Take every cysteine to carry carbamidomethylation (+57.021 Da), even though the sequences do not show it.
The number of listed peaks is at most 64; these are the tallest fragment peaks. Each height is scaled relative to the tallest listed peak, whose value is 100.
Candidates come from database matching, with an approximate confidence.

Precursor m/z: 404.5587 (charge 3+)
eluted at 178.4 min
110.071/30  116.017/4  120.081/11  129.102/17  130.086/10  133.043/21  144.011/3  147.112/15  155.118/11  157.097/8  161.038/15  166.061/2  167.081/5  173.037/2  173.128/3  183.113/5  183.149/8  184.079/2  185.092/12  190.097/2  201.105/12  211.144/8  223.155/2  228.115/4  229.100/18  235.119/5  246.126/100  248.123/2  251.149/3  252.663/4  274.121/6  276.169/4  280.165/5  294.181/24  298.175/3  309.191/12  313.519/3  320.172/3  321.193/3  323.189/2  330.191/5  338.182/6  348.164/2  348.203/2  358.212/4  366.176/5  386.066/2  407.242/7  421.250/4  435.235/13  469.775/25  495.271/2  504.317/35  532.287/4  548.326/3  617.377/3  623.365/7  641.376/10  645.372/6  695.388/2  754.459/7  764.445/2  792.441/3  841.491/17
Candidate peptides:
#1 CLPSIHPIFK (confidence 0.99)
Modifications: only the fixed ones
Molecular formula: C57H90N14O13S
Precursor error: +0.8 ppm
Bonds covered: 7 of 9
Source protein: Polyunsaturated fatty acid lipoxygenase ALOX15 (ALOX15, P16050)
Observed mass: 1210.654 Da
Residues whose order the peaks leave open: C1-L2, P7-I8
Fragment matches:
110.071/30[immonium H]  116.017/4[unknown]  120.081/11[immonium F]  129.102/17[y1-H2O+]  130.086/10[y1-NH3+]  133.043/21[a1+]  144.011/3[unknown]  147.112/15[y1+]  155.118/11[unknown]  157.097/8[int PS-CO]  161.038/15[unknown]  166.061/2[unknown]  167.081/5[int PS-H2O]  173.037/2[unknown]  173.128/3[unknown]  183.113/5[unknown]  183.149/8[int LP-CO]  184.079/2[unknown]  185.092/12[int PS]  190.097/2[unknown]  201.105/12[unknown]  211.144/8[int LP]  223.155/2[int IH-CO]  228.115/4[unknown]  229.100/18[unknown]  235.119/5[int HP]  246.126/100[a2+]  248.123/2[unknown]  251.149/3[int IH]  252.663/4[y4++]  274.121/6[b2+]  276.169/4[y2-H2O+]  280.165/5[int LPS-H2O]  294.181/24[y2+]  298.175/3[int LPS]  309.191/12[unknown]  313.519/3[y8+++]  320.172/3[int SIH-H2O]  321.193/3[y5++]  323.189/2[unknown]  330.191/5[unknown]  338.182/6[int SIH]  348.164/2[unknown]  348.203/2[int IHP]  358.212/4[int PIF]  366.176/5[unknown]  386.066/2[unknown]  407.242/7[unknown]  421.250/4[y7++]  435.235/13[int PSIH]  469.775/25[y8++]  495.271/2[int HPIF]  504.317/35[y4+]  532.287/4[int PSIHP]  548.326/3[unknown]  617.377/3[unknown]  623.365/7[unknown]  641.376/10[y5+]  645.372/6[int PSIHPI]  695.388/2[unknown]  754.459/7[y6+]  764.445/2[unknown]  792.441/3[unknown]  841.491/17[y7+]

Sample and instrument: The sample was sourced from Homo sapiens. Sample conditions: fraction: 06. Protease: trypsin. Acquired with HCD fragmentation.